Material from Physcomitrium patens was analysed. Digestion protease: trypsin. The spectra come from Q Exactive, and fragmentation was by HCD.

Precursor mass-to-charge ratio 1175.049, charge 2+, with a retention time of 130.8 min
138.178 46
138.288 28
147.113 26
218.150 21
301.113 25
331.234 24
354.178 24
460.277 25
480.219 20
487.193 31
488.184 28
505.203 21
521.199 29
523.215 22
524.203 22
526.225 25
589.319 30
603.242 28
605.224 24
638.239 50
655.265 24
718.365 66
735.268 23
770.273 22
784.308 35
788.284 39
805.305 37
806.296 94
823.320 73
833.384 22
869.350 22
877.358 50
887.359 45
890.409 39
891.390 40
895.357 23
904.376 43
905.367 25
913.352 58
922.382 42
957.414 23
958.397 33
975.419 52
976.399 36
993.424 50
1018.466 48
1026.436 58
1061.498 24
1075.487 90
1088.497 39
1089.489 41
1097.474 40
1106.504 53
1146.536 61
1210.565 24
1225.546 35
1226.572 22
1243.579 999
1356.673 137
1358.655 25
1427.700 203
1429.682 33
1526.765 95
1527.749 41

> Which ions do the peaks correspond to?
mz,ion
147.113,y1
218.150,y2
301.113,int. DNA
331.234,y3
354.178,int. PAGGA
460.277,y4
505.203,b6-H2O
523.215,b6
589.319,y5
638.239,b7
718.365,y6
735.268,b8-NH3
805.305,b9-H2O
806.296,b9-NH3
823.320,b9
833.384,y7
890.409,y8
904.376,b10-H2O
905.367,b10-NH3
922.382,b10
975.419,b11-H2O
976.399,b11-NH3
993.424,b11
1018.466,y10
1075.487,y11
1088.497,b12-H2O
1089.489,b12-NH3
1106.504,b12
1146.536,y12
1243.579,y13
1356.673,y14
1427.700,y15
1526.765,y16

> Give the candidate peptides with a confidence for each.
1. GGSTGYDNAVALPAGGAGDEEELAK (prob. 99%)

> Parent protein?
33 kDa subunit of oxygen evolving system of photosystem II (PHYPA_006634, A9SA96), residues 242 to 266; the same sequence is also encoded elsewhere (other genes: 4).

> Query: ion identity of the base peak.
Ion: y13. m/z: 1243.579. Corresponds to the last 13 residues (PAGGAGDEEELAK), charge 1+.

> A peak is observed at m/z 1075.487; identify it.
m/z 1075.487 is labelled y11, which refers to the last 11 residues (GGAGDEEELAK), charge 1+.

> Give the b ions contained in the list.
b6, b7, b9, b10, b11 and b12.